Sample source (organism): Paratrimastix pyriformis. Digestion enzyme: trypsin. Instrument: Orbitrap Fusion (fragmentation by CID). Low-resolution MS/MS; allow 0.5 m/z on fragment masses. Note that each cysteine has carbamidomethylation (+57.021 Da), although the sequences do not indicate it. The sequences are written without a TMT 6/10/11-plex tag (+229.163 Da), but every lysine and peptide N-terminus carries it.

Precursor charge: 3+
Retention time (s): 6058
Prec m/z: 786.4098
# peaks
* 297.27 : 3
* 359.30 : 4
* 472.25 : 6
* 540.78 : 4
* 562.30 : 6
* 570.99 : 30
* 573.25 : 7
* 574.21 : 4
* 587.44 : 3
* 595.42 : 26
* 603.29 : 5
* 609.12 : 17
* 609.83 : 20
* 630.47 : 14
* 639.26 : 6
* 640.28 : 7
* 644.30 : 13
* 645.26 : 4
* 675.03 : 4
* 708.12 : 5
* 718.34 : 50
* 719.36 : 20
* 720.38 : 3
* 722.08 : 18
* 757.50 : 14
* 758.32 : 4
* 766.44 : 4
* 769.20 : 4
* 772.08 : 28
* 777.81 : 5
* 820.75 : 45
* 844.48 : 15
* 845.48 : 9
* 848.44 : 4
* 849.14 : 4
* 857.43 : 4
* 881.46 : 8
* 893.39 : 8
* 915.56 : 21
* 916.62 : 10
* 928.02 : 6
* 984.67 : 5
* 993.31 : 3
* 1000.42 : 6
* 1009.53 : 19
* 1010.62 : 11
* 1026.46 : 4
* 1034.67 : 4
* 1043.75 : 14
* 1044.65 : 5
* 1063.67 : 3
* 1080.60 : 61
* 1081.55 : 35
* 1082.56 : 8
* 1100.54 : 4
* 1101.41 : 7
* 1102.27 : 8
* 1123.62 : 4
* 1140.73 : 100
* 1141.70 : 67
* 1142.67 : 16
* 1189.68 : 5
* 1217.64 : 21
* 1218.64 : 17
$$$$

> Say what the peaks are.
644.30 (y6) | 757.50 (y7 +I) | 844.48 (y8 +S) | 915.56 (y9 +A) | 1140.73 (y11 +PQ) | 570.99 (y11 2+) | 675.03 (y13 2+ +AH) | 820.75 (y15 2+ +YQ) | 359.30 (b1 +E) | 472.25 (b2 +L) | 603.29 (b3 +M) | 718.34 (b4 +D) | 881.46 (b5 +Y) | 1009.53 (b6 +Q) | 1080.60 (b7 +A) | 1217.64 (b8 +H) | 722.08 (b10 2+ +PQ) | 857.43 (b13 2+ +ASI) | 1123.62 (y11-NH3) | 630.47 (y12-H2O 2+) | 1043.75 (b17 2+ or y10) | 645.26 (y6 isotope) | 719.36 (b4 isotope) | 758.32 (y7 isotope) | 845.48 (y8 isotope) | 916.62 (y9 isotope) | 1010.62 (b6 isotope) | 1081.55 (b7 isotope) | 1141.70 (y11 isotope) | 1218.64 (b8 isotope)

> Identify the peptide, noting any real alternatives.
#1 ELMDYQAHPQASIASLTPR, 99%